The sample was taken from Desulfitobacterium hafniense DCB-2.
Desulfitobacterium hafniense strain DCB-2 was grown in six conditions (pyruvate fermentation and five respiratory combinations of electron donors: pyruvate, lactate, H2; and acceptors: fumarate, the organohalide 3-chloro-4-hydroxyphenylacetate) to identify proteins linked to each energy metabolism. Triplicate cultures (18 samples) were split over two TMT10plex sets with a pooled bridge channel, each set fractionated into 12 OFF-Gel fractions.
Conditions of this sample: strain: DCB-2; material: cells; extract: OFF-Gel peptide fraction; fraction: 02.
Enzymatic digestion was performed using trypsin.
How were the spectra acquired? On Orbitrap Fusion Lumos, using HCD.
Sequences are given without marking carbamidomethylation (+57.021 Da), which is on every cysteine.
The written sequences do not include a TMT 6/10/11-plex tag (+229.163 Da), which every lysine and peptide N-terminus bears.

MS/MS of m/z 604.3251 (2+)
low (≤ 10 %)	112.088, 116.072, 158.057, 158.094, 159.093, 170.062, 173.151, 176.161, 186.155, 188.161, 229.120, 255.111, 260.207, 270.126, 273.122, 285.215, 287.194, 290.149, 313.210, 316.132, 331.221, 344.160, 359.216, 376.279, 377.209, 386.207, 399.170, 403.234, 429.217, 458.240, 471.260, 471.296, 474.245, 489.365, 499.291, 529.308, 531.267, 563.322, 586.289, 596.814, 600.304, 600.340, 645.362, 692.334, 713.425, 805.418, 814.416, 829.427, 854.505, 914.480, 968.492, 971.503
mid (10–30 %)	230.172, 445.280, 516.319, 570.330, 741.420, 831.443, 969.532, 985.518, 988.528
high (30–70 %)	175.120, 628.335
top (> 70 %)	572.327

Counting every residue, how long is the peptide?
It has 7 residues.

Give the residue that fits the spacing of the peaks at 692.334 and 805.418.
Subtraction gives 113.084, which matches the residue mass of leucine or isoleucine (L/I) (113.084).

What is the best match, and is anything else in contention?
M(ox)WEILDR
Reliability: 99%

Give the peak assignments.
p-CH4SO++ at 572.33 | y1+ at 175.12 | y5-NH3+ at 628.34 | intact tag at 230.17 | b4-CH4SO+ at 741.42 | b6-CH4SO+ at 969.53 | y6+ at 831.44 | y4+ at 516.32 | y2-NH3+ at 273.12 | y6-NH3+ at 814.42 | y4-NH3+ at 499.29 | y1-NH3+ at 158.09 | b5-CH4SO+ at 854.51 | W immonium at 159.09 | b3+ at 692.33 | y3-NH3+ at 386.21 | y5+ at 645.36 | y2+ at 290.15 | y3+ at 403.23 | b4+ at 805.42 | b1+ at 377.21 | int WEI at 429.22 | R-NH3 immonium at 112.09

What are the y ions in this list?
y1, y2, y3, y4, y5 and y6.

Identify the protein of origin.
NADH dehydrogenase (Quinone) (Dhaf_1397, B8FNS8), residues 468 to 474.